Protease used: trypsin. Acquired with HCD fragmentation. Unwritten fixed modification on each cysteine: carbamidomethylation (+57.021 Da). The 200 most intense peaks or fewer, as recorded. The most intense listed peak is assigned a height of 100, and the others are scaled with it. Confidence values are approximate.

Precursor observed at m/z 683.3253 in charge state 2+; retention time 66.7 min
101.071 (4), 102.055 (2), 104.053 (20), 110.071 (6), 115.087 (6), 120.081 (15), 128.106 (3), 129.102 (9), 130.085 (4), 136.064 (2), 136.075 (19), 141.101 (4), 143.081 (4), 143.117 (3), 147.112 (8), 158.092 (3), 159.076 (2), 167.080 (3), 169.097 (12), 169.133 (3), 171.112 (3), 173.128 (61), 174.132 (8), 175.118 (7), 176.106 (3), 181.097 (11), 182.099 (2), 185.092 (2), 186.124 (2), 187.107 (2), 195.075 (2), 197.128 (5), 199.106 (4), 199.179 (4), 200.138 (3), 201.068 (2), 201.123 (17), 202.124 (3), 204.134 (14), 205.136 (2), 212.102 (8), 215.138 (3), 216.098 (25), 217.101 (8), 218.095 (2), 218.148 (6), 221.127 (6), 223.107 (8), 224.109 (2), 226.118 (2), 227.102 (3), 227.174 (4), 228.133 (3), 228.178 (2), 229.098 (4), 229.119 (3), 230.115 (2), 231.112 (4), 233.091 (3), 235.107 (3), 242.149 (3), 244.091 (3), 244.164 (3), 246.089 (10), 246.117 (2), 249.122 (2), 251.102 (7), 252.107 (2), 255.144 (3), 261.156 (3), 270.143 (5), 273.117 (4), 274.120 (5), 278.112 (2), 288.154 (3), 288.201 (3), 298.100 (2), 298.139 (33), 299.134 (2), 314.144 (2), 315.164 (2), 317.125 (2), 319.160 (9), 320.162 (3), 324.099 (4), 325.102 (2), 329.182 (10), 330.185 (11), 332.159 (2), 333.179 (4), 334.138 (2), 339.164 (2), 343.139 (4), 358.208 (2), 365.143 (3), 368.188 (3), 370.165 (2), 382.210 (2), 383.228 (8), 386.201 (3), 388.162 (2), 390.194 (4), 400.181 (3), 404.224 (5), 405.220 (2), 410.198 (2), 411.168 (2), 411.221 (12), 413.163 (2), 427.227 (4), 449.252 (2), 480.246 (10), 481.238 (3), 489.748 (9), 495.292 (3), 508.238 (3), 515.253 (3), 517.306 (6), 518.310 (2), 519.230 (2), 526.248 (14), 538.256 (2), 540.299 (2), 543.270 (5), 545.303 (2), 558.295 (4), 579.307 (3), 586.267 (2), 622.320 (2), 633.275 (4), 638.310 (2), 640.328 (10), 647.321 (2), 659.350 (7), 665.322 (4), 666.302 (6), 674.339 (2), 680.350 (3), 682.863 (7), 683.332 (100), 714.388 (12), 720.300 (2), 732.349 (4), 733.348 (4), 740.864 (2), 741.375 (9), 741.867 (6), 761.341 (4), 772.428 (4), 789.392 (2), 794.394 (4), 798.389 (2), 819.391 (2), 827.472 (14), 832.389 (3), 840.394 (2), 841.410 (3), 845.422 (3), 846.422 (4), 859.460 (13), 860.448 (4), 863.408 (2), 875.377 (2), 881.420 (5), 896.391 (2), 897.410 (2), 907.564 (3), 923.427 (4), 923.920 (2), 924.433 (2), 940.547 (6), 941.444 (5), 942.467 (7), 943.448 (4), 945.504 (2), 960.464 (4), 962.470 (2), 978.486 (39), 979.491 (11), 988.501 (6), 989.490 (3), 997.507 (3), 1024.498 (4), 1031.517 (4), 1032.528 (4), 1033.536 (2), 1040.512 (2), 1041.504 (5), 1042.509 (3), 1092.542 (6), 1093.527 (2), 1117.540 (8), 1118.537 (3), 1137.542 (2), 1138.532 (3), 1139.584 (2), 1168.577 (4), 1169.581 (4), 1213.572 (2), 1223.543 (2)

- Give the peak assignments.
  104.053: imm M
115.087: a2
120.081: imm F
129.102: y1-H2O
130.085: y1-NH3
143.081: b2
147.112: y1
200.138: y2-H2O
201.123: y2-NH3
202.124: y2-NH3 13C
218.148: y2
274.120: b3
299.134: int. NPS
315.164: y3-H2O
317.125: int. AMN
333.179: y3
334.138: int. FDA
388.162: b4
400.181: int. PSNT
480.246: y4
481.238: y9-NH3++
489.748: y9++
538.256: y10-NH3++
579.307: y5
680.350: y6
794.394: y7
863.408: y8-H2O
881.420: y8
960.464: y9-H2O
978.486: y9
979.491: y9 13C
1092.542: y10

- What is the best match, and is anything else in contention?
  {"AAMNPSNTVFDAK": 0.99}

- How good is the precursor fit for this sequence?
  The expected m/z is 683.3270, making the error -2.5 ppm.

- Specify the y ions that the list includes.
  y1, y2, y3, y4, y5, y6, y7, y8, y9 and y10.